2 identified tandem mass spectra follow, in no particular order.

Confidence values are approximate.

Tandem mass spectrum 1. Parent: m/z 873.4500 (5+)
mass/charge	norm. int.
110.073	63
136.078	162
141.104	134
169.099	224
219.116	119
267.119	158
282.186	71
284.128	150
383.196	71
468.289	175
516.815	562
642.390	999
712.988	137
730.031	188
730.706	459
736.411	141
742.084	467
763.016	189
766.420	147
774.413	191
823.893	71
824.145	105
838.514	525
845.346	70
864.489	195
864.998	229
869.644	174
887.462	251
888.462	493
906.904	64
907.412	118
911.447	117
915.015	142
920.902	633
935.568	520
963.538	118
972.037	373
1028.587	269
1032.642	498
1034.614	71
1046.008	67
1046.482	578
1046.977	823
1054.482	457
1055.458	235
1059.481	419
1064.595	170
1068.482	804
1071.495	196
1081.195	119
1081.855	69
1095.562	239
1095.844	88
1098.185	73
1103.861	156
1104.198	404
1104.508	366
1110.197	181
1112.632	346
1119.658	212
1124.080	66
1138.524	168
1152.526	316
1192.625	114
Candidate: [Acetyl]-YMQQQQQQQQQQLGGPPTPAINTPVHFQSPPPVPGEVLK (confidence 90%)
Taxon: Homo sapiens
Neutral mass: 4362.214 Da
Fragment matches: 642.390 [y6]; 838.514 [y8]; 935.568 [y9]; 468.289 [y9²⁺]; 516.815 [y10²⁺]; 1119.658 [y11]; 766.420 [y14²⁺]; 864.489 [y16²⁺]; 915.015 [y17²⁺]; 972.037 [y18²⁺]; 1028.587 [y19²⁺]; 1112.632 [y21²⁺]; 742.084 [y21³⁺]; 282.186 [int(PAI)]; 284.128 [int(PGE)]; 383.196 [int(VPGE)]; 110.073 [imm(H)]; 136.078 [imm(Y)]; 864.998 [y16²⁺ 13C]

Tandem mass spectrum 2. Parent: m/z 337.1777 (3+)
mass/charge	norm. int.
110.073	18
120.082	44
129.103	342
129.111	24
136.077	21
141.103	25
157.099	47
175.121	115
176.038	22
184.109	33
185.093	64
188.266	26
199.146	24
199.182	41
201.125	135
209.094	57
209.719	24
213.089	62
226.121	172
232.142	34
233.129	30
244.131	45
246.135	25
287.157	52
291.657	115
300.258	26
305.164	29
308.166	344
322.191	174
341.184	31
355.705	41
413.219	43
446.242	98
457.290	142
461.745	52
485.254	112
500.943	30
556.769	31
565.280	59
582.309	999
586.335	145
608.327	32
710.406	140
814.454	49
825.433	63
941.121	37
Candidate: SPDKPYFR (confidence 99%)
Taxon: Homo sapiens
Neutral mass: 1008.511 Da
Fragment matches: 175.121 [y1]; 322.191 [y2]; 485.254 [y3]; 582.309 [y4]; 291.657 [y4²⁺]; 710.406 [y5]; 355.705 [y5²⁺]; 825.433 [y6]; 413.219 [y6²⁺]; 461.745 [y7²⁺]; 308.166 [y7³⁺]; 185.093 [b2]; 305.164 [y2-NH3]; 565.280 [y4-NH3]; 157.099 [a2]; 213.089 [int(PD)]; 244.131 [int(DK)]; 341.184 [int(PDK)]; 120.082 [imm(F)]; 136.077 [imm(Y)]

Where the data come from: Source organism: Homo sapiens. Acquired with HCD fragmentation.